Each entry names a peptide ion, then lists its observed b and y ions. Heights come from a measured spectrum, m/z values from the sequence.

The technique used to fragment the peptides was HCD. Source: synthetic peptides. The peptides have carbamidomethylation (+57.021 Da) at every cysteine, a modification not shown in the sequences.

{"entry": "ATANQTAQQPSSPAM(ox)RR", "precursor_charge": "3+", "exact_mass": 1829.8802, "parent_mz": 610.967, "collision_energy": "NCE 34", "x": [173.09, 175.12, 323.68, 358.17, 367.19, 410.71, 459.23, 486.23, 523.26, 587.29, 622.81, 646.35, 673.34, 733.38, 737.36, 786.37, 794.39, 829.91, 880.43, 917.46], "height": [28, 7, 2, 7, 1, 2, 32, 8, 13, 23, 66, 2, 100, 1, 38, 8, 48, 46, 4, 3], "ion": ["b2", "y1", "y5^2+", "b4", "y6^2+", "y7^2+", "y8^2+", "b5", "y9^2+", "y10^2+", "y11^2+", "y5", "y12^2+", "y6", "y13^2+", "b8", "y14^2+", "y15^2+", "y16^2+", "y8"]}

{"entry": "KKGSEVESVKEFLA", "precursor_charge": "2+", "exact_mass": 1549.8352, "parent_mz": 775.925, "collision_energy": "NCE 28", "x": [203.14, 257.20, 314.22, 350.21, 530.29, 536.80, 601.32, 607.34, 629.36, 674.86, 706.41, 711.88, 731.40, 758.40, 845.44, 944.50, 1072.60, 1201.64, 1294.65], "height": [9, 12, 3, 3, 7, 8, 27, 11, 10, 54, 3, 13, 100, 16, 5, 28, 12, 6, 5], "ion": ["y2", "b2", "b3", "y3", "b5", "b10^2+", "b11^2+", "y5", "b6", "b12^2+", "y6", "y13^2+", "b13^2+", "b7", "b8", "b9", "b10", "b11", "y12"]}

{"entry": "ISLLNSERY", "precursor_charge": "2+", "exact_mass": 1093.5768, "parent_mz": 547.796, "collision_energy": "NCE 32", "x": [182.08, 201.12, 314.21, 338.18, 391.20, 427.29, 447.74, 467.22, 554.26, 668.30, 781.38, 894.47, 913.51, 981.50], "height": [6, 31, 9, 7, 3, 1, 2, 6, 22, 100, 87, 56, 1, 86], "ion": ["y1", "b2", "b3", "y2", "y6^2+", "b4", "y7^2+", "y3", "y4", "y5", "y6", "y7", "b8", "y8"]}

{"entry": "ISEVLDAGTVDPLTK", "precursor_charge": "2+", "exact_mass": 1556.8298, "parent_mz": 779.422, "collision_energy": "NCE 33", "x": [147.11, 201.12, 248.16, 330.17, 361.24, 429.23, 458.30, 542.32, 573.32, 657.35, 728.38, 773.44, 830.46, 901.50, 1016.53, 1129.61, 1228.68, 1357.72, 1444.75], "height": [3, 19, 14, 35, 3, 30, 100, 3, 15, 2, 1, 8, 33, 23, 38, 28, 6, 2, 3], "ion": ["y1", "b2", "y2", "b3", "y3", "b4", "y4", "b5", "y5", "b6", "b7", "y7", "y8", "y9", "y10", "y11", "y12", "y13", "y14"]}

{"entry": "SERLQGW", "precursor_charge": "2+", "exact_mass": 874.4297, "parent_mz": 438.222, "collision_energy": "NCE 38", "x": [205.10, 217.08, 262.12, 330.18, 373.18, 486.27, 614.33, 659.36, 671.35, 788.40], "height": [60, 21, 40, 3, 100, 31, 45, 17, 27, 7], "ion": ["y1", "b2", "y2", "y5^2+", "b3", "b4", "b5", "y5", "b6", "y6"]}

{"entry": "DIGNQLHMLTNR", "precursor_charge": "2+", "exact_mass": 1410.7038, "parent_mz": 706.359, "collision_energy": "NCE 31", "x": [175.12, 229.12, 286.14, 289.16, 386.20, 390.21, 400.18, 503.29, 528.24, 563.79, 592.30, 634.33, 641.33, 648.85, 771.39, 778.38, 884.48, 909.42, 1012.54, 1022.51, 1126.58, 1183.60, 1237.60], "height": [14, 20, 7, 7, 11, 20, 11, 29, 14, 11, 52, 50, 9, 25, 100, 11, 45, 12, 16, 5, 5, 21, 4], "ion": ["y1", "b2", "b3", "y2", "y6^2+", "y3", "b4", "y4", "b5", "y9^2+", "y10^2+", "y5", "b6", "y11^2+", "y6", "b7", "y7", "b8", "y8", "b9", "y9", "y10", "b11"]}

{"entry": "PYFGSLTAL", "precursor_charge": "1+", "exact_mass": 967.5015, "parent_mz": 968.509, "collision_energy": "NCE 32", "x": [203.14, 261.12, 304.19, 408.19, 465.21, 552.25, 665.33, 766.38], "height": [2, 100, 4, 33, 25, 28, 9, 5], "ion": ["y2", "b2", "y3", "b3", "b4", "b5", "b6", "b7"]}

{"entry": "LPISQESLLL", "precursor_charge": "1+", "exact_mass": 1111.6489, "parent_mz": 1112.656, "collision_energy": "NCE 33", "x": [211.14, 245.19, 324.23, 411.26, 539.32, 668.36, 755.39, 868.48, 981.56, 999.57], "height": [100, 11, 37, 37, 49, 74, 95, 55, 17, 5], "ion": ["b2", "y2", "b3", "b4", "b5", "b6", "b7", "b8", "b9", "y9"]}

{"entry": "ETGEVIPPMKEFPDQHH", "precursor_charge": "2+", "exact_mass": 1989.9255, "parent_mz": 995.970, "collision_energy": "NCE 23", "x": [156.08, 417.16, 421.19, 516.23, 629.31, 633.27, 681.82, 738.36, 918.44, 1362.63, 1475.71, 1570.75], "height": [14, 14, 14, 36, 43, 14, 79, 7, 29, 100, 7, 7], "ion": ["y1", "b4", "y3", "b5", "b6", "y5", "y11^2+", "y12^2+", "b16^2+", "y11", "y12", "b14"]}

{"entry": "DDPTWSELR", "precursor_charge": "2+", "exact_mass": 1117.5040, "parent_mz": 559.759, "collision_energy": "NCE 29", "x": [175.12, 231.06, 288.20, 328.11, 417.25, 429.16, 444.73, 502.25, 504.28, 690.36, 791.40, 888.46], "height": [3, 8, 11, 2, 5, 3, 100, 1, 35, 52, 34, 26], "ion": ["y1", "b2", "y2", "b3", "y3", "b4", "y7^2+", "y8^2+", "y4", "y5", "y6", "y7"]}

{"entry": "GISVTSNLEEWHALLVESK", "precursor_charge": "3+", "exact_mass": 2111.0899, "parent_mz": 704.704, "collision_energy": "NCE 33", "x": [147.11, 171.11, 234.14, 258.14, 357.21, 363.19, 448.76, 458.26, 462.26, 541.80, 575.34, 606.32, 670.85, 688.42, 727.39, 759.46, 784.41, 827.93, 878.45, 896.52, 927.98, 971.50, 1082.60, 1211.64, 1340.68, 1453.77, 1567.81, 1654.84], "height": [18, 75, 81, 52, 2, 41, 7, 7, 36, 7, 32, 8, 14, 26, 26, 43, 26, 56, 100, 55, 12, 37, 34, 28, 25, 7, 1, 2], "ion": ["y1", "b2", "y2", "b3", "b4", "y3", "y8^2+", "b5", "y4", "y9^2+", "y5", "y10^2+", "y11^2+", "y6", "y12^2+", "y7", "y13^2+", "y14^2+", "y15^2+", "y8", "y16^2+", "y17^2+", "y9", "y10", "y11", "y12", "y13", "y14"]}

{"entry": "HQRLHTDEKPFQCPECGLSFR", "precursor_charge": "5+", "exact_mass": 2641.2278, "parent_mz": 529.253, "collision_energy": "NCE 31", "x": [175.12, 205.11, 261.66, 266.12, 322.19, 336.69, 370.18, 409.22, 422.23, 444.73, 463.91, 506.59, 509.25, 522.30, 535.31, 559.94, 573.29, 579.32, 592.29, 621.82, 623.95, 635.30, 672.37, 688.64, 695.35, 707.65, 739.36, 759.38, 839.40, 868.40, 888.44, 1017.49, 1060.97], "height": [17, 4, 2, 2, 13, 4, 4, 100, 2, 10, 3, 11, 9, 24, 2, 53, 9, 58, 6, 2, 13, 23, 6, 1, 5, 3, 34, 7, 12, 3, 6, 2, 1], "ion": ["y1", "y3^2+", "y4^2+", "b2", "y2", "b5^2+", "y6^2+", "y3", "b3", "b7^2+", "b11^3+", "b12^3+", "b8^2+", "y4", "b4", "b13^3+", "b9^2+", "y5", "b14^3+", "b10^2+", "y15^3+", "b15^3+", "b5", "b16^3+", "b11^2+", "b17^3+", "y6", "b12^2+", "b13^2+", "y7", "b7", "b8", "b17^2+"]}

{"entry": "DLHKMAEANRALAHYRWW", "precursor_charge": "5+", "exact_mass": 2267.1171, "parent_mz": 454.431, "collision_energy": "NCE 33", "x": [205.10, 229.12, 247.64, 313.16, 348.68, 355.67, 366.18, 389.53, 391.18, 413.21, 420.22, 424.20, 450.90, 458.24, 459.72, 474.58, 481.92, 494.27, 516.26, 520.27, 524.93, 547.28, 548.61, 551.78, 592.29, 619.31, 625.31, 626.66, 629.83, 634.99, 675.85, 686.85, 696.35, 710.34, 722.37, 786.89, 822.41, 847.40, 887.93, 918.44], "height": [16, 13, 3, 4, 4, 6, 35, 7, 10, 17, 9, 59, 14, 4, 16, 9, 42, 18, 4, 5, 30, 41, 69, 4, 32, 23, 4, 2, 5, 21, 13, 8, 2, 100, 33, 28, 41, 16, 17, 6], "ion": ["y1", "b2", "b4^2+", "b5^2+", "b6^2+", "y4^2+", "b3", "b10^3+", "y2", "b11^3+", "y9^3+", "y5^2+", "b12^3+", "y10^3+", "y6^2+", "b13^3+", "y11^3+", "b4", "y7^2+", "b14^3+", "y12^3+", "y3", "y13^3+", "y8^2+", "y14^3+", "b11^2+", "b5", "b16^3+", "y9^2+", "y15^3+", "b12^2+", "y10^2+", "b6", "y4", "y11^2+", "y12^2+", "y13^2+", "y5", "y14^2+", "y6"]}

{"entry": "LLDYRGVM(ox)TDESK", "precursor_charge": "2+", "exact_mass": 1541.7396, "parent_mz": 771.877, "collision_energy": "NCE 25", "x": [147.11, 227.18, 234.14, 342.20, 363.19, 478.21, 579.26, 601.28, 658.79, 661.37, 715.34, 817.46, 964.49, 1180.57, 1309.61, 1396.64], "height": [10, 3, 35, 3, 17, 3, 3, 100, 14, 3, 8, 8, 8, 21, 28, 10], "ion": ["y1", "b2", "y2", "b3", "y3", "y4", "y5", "y10^2+", "y11^2+", "b5", "y12^2+", "b7", "b8", "b10", "b11", "b12"]}